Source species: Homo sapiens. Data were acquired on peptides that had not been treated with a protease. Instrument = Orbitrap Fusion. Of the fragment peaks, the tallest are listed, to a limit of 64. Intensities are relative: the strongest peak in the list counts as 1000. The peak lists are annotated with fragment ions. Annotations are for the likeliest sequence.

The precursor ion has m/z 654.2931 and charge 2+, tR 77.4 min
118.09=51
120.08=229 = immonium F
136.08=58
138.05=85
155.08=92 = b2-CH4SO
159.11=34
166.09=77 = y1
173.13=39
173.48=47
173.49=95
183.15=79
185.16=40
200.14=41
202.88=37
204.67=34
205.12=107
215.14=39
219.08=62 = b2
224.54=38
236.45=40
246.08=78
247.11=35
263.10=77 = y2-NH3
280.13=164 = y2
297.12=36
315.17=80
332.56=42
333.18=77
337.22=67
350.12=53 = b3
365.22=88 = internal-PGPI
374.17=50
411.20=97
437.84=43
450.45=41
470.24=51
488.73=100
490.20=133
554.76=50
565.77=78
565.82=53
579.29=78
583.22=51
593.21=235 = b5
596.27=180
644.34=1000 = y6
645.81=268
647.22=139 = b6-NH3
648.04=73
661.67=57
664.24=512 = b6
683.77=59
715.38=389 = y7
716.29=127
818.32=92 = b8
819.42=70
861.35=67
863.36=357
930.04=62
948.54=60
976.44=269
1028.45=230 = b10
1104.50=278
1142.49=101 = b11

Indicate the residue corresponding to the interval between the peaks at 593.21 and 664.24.
The gap comes to 71.03. The residue that fits is alanine (A), residue mass 71.04.

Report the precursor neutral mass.
Taking the proton mass 1.00728 off the m/z and then multiplying by 2 gives 1306.572 Da.

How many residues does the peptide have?
Length: 12 residues.

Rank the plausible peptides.
AM(+15.99)MNEAPGPINF
Assignment confidence: high
Other candidates: AMM(+15.99)NEAPGPINF [very low]
Same sequence; the site is what is uncertain.

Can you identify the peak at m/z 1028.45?
Assignment for m/z 1028.45: b10, i.e. the first 10 residues (AMMNEAPGPI), charge 1+.

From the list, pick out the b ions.
b2, b3, b5, b6, b8, b10 and b11.

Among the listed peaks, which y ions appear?
y1, y2, y6 and y7.

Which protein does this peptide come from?
Myosin regulatory light chain 12A (MYL12A, P19105), residues 71 to 82 (not unique: other genes encoding it, 1).